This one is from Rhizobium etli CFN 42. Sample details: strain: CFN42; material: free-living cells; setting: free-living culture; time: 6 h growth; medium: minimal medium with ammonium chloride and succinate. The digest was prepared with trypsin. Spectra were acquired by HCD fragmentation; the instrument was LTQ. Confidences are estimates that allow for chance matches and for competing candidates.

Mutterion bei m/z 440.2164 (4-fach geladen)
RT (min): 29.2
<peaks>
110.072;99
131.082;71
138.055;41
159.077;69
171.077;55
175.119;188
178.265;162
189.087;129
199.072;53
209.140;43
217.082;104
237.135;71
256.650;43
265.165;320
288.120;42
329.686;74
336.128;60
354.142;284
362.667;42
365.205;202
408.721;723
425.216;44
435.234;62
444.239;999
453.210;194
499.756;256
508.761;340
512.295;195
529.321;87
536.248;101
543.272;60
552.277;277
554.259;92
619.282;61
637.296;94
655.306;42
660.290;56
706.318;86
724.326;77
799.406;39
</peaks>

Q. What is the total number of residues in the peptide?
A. It has 16 residues.

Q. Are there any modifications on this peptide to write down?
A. No, nothing to report.

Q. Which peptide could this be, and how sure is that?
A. SEHVTTSEASAEPTRR, secure, 99%

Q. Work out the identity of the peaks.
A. 110.072 = imm. H; 131.082 = int AS-CO; 159.077 = int AS; 175.119 = y1; 189.087 = a2; 199.072 = b2-H2O; 209.140 = int HV-CO; 217.082 = b2; 237.135 = int HV; 256.650 = y4-NH3++; 265.165 = y4++; 288.120 = int SEA; 329.686 = y5++; 336.128 = b3-H2O; 354.142 = b3; 362.667 = b7-H2O++; 365.205 = y6++; 408.721 = y7++; 425.216 = a4; 435.234 = y8-H2O++; 444.239 = y8++; 453.210 = b4; 499.756 = y9-H2O++; 508.761 = y9++; 512.295 = y4-NH3; 529.321 = y4; 536.248 = b5-H2O; 543.272 = y10-H2O++; 552.277 = y10++; 554.259 = b5; 637.296 = b6-H2O; 655.306 = b6; 724.326 = b7-H2O; 799.406 = y7-NH3